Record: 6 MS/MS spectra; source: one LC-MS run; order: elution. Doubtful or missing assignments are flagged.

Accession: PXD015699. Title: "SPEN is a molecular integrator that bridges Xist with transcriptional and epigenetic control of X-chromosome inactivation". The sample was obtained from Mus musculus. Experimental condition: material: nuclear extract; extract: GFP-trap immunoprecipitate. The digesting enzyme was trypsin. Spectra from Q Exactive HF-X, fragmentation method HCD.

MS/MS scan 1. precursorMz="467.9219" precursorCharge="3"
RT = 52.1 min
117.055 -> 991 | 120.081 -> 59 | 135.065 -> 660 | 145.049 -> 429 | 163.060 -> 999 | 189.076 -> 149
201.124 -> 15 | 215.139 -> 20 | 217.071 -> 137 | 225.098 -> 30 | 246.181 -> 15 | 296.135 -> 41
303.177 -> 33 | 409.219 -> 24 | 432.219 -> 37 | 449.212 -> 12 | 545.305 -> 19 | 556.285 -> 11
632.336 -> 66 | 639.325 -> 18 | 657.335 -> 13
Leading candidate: SHAIFTISIEQR, probability 90%
Mods: none
Labelled peaks: 120.081 immonium F, 225.098 b2, 296.135 b3, 303.177 y2, 409.219 b4, 432.219 y3, 545.305 y4, 556.285 b5, 632.336 y5, 639.325 b6-H2O, 657.335 b6

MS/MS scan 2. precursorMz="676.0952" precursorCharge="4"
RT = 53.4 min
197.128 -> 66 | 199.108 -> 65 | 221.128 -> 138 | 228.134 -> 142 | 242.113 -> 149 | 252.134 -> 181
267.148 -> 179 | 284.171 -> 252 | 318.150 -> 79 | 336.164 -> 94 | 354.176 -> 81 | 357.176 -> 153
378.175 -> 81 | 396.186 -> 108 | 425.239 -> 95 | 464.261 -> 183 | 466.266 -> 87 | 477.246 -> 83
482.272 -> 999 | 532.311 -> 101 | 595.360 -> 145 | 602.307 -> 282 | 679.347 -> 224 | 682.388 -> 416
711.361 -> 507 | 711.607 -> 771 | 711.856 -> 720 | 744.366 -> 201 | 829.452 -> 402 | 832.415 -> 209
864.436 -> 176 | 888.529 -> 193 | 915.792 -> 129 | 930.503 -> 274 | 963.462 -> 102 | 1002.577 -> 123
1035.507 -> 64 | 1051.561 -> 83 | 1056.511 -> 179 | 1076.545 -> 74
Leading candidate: RSSTSQTVSTPAPEPVIDSTEAIEAK, probability 60%
Labelled peaks: 602.307 b12++, 744.366 y7-NH3, 963.462 y9, 1035.507 b10, 1076.545 y10

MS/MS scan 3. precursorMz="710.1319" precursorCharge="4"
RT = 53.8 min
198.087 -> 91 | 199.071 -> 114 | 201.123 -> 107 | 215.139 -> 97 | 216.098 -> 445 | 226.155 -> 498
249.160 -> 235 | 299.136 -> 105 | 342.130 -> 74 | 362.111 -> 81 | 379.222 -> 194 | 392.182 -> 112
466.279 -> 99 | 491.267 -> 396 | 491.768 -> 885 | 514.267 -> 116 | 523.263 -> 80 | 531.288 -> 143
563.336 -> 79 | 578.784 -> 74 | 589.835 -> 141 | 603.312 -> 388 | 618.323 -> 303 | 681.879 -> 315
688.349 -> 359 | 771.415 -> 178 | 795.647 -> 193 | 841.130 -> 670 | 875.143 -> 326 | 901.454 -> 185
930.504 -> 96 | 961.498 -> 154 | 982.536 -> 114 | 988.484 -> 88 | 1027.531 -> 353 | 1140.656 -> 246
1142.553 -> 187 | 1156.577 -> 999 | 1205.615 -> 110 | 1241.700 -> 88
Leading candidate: NTTPLPRPPPGLTNPKPASPWSSTAPR, probability 90%
Mods: none
Labelled peaks: 198.087 b2-H2O, 199.071 b2-NH3, 216.098 b2, 299.136 b3-H2O, 514.267 y5-NH3, 531.288 y5, 618.323 y6, 841.130 y24+++, 901.454 y8, 988.484 y9, 1156.577 y11, 1241.700 b12

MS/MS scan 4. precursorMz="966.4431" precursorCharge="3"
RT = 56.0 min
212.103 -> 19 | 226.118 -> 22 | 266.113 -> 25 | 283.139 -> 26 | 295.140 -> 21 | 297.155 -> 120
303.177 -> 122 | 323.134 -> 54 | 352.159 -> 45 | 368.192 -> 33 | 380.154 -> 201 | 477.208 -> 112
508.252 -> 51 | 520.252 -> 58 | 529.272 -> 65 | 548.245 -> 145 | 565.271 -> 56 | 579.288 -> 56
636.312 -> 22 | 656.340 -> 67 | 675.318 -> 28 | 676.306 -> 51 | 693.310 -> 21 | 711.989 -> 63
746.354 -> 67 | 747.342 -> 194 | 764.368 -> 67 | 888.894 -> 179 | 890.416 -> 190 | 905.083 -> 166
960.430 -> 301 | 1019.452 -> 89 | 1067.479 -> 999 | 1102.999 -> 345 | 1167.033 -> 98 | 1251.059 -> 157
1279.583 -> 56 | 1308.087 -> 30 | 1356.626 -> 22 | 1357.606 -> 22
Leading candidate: QGPGGPAQAPPYPGMNRTDDMMVPEQR, probability 90%
Mods: none
Labelled peaks: 212.103 int. GPG, 226.118 int. GPA, 266.113 b3-NH3, 283.139 b3, 297.155 int. PAQ, 303.177 y2, 323.134 b4-NH3, 368.192 int. PAQA, 380.154 b5-NH3, 477.208 b6-NH3, 508.252 int. PGGPAQ, 529.272 y4, 548.245 b7-NH3, 565.271 b7, 675.318 b8-H2O, 676.306 b8-NH3, 746.354 b9-H2O, 747.342 b9-NH3, 764.368 b9, 888.894 y15++, 890.416 y7, 960.430 precursor-H2O+++, 1067.479 y18++, 1102.999 y19++, 1167.033 y20++, 1251.059 y22++, 1279.583 y23++, 1308.087 y24++, 1356.626 y25++

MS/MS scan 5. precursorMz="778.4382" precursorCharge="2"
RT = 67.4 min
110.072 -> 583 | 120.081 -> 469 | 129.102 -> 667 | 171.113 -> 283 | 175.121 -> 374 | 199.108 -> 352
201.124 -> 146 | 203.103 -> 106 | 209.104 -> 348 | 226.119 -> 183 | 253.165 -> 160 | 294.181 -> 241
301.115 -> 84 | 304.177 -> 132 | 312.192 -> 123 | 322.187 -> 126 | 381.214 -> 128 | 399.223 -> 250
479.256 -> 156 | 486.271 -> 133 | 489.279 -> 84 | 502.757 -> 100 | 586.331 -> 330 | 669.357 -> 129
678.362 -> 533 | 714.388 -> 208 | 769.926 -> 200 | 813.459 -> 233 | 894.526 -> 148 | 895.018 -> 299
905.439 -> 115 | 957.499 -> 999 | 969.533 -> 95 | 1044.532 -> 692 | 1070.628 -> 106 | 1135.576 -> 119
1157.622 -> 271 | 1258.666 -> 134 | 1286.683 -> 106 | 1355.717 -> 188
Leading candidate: LRSEGQGIWALLGR, probability 60%
Labelled peaks: 175.121 y1, 253.165 b2-NH3, 486.271 b4, 769.926 precursor-NH3++, 1070.628 y10, 1286.683 y12

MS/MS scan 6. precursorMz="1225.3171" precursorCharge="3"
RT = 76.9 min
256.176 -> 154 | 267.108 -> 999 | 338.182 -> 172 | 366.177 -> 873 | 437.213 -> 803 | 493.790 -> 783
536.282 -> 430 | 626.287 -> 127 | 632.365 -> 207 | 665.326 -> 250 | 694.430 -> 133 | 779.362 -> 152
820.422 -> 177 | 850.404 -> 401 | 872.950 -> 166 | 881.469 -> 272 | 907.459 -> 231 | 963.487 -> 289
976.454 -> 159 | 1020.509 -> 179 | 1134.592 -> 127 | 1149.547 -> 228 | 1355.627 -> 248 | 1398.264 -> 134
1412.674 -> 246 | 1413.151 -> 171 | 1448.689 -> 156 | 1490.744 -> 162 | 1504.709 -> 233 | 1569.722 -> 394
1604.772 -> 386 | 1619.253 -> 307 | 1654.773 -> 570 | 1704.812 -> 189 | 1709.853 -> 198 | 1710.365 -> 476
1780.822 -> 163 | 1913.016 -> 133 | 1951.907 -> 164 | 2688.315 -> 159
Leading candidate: VRPVLEGESTPSPGFLVFPPGPAGPSDRPTGLSLSR, probability 60%
Labelled peaks: 256.176 b2, 493.790 y9++, 632.365 y6, 694.430 b6, 872.950 y18-NH3++, 881.469 y18++, 1134.592 y22++, 1490.744 y30++, 1709.853 y34++, 1710.365 y34++ iso1, 1913.016 b18, 2688.315 b27